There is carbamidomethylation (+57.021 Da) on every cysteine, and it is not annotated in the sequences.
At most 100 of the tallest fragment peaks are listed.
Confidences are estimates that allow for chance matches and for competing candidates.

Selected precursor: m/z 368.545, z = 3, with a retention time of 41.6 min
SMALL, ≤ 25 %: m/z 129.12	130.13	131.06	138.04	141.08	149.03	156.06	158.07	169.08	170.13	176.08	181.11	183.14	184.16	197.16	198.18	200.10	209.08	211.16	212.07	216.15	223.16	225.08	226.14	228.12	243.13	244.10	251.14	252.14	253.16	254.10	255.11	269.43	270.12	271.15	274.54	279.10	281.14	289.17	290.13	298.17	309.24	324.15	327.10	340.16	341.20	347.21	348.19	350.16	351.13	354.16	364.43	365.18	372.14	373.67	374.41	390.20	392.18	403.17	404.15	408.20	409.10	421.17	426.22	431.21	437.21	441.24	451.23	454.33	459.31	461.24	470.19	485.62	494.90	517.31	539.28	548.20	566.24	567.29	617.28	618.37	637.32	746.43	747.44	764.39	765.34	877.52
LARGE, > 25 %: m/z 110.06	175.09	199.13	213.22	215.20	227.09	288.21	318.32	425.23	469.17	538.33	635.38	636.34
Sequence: PELEPLHLR 99%
Elemental formula: C50H82N14O14
Explained intensity: 62%
Cleavages seen: 7 of 8
Protein: Titin (TTN, Q8WZ42)
Location: 1675-1683
Taxon: Homo sapiens
Precursor neutral mass: 1102.613 Da
Peptide ends: one end was not made by the enzyme
Assigned peaks: 110.06 imm H | 175.09 y(1) | 199.13 a(2) | 209.08 b(2)-H2O | 213.22 y(3) 2+ | 227.09 b(2) | 288.21 y(2) | 318.32 y(5) 2+ | 340.16 b(3) | 373.67 y(6)-H2O 2+ | 408.20 y(3)-NH3 | 409.10 y(3)-NH3 isotope | 425.23 y(3) | 426.22 y(3) isotope | 469.17 b(4) | 470.19 b(4) isotope | 538.33 y(4) | 539.28 y(4) isotope | 566.24 b(5) | 567.29 b(5) isotope | 635.38 y(5) | 636.34 y(5) isotope | 746.43 y(6)-H2O | 747.44 y(6)-H2O isotope | 764.39 y(6) | 765.34 y(6) isotope | 877.52 y(7)

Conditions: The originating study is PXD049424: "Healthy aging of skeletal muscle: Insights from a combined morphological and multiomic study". The sample was taken from Homo sapiens. Enzyme: trypsin. Run on Orbitrap Fusion Lumos, fragmented with HCD. Fragments were measured at unit resolution, so match them within 0.5 m/z.